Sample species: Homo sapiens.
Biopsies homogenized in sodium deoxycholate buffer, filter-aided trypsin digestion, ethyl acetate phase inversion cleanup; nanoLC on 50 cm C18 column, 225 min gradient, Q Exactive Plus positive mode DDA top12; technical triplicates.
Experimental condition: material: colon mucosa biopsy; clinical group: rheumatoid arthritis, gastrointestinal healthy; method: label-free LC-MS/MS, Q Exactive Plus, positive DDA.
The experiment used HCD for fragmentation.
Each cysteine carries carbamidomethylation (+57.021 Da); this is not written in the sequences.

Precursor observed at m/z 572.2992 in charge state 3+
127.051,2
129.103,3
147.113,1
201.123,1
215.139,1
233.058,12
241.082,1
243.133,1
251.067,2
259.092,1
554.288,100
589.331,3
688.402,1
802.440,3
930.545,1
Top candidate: [Acetyl]-ELEEELKNVTNNLK
Posterior probability: 0.90
Calculated mass: 1713.8785 Da
Share of listed intensity explained: 10%
Backbone bonds with an ion: 5 of 13
Taxon: Homo sapiens
Residues whose order the peaks leave open: E1-L6, T10-L13
Assigned peaks: 129.103 y1-H2O, 147.113 y1, 589.331 y5, 688.402 y6, 802.440 y7, 930.545 y8